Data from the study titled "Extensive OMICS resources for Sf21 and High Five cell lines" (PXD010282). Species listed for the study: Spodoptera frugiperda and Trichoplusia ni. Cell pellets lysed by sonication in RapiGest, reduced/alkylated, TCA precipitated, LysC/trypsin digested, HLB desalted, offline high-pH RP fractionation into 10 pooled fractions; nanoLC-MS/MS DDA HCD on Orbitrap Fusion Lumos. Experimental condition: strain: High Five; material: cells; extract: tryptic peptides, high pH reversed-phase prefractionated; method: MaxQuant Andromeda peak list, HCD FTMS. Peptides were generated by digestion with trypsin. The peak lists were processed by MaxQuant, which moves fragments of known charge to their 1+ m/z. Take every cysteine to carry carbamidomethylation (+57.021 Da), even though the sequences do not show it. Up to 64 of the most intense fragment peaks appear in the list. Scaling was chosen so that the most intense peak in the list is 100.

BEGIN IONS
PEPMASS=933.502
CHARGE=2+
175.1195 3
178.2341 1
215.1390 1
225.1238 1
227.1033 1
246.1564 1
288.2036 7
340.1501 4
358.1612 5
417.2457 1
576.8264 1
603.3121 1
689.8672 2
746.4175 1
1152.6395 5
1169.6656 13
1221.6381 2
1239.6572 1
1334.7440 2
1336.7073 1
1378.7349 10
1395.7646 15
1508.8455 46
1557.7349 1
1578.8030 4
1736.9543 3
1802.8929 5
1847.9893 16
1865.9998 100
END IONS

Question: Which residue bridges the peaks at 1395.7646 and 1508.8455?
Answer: The spacing of 113.0809 matches leucine or isoleucine (L/I), whose residue mass is 113.0841.

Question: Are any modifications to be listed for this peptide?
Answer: The answer is no.

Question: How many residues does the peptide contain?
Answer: It contains 16 residues.

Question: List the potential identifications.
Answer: ELDIPEPTVIRGEELR [near certain]

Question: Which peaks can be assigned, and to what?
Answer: 175.1195 is y1, 215.1390 is a2, 225.1238 is b2-H2O, 227.1033 is internal PE, 288.2036 is y2, 340.1501 is b3-H2O, 358.1612 is b3, 417.2457 is y3, 576.8264 is y10-NH3²⁺, 603.3121 is y5, 689.8672 is y12-NH3²⁺, 746.4175 is y13-NH3²⁺, 1152.6395 is y10-NH3, 1169.6656 is y10, 1378.7349 is y12-NH3, 1395.7646 is y12, 1508.8455 is y13, 1578.8030 is b14, 1736.9543 is y15, 1865.9998 is precursor

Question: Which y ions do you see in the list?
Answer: y1, y2, y3, y5, y10, y12, y13 and y15.

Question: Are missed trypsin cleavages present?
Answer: 1, located after R11.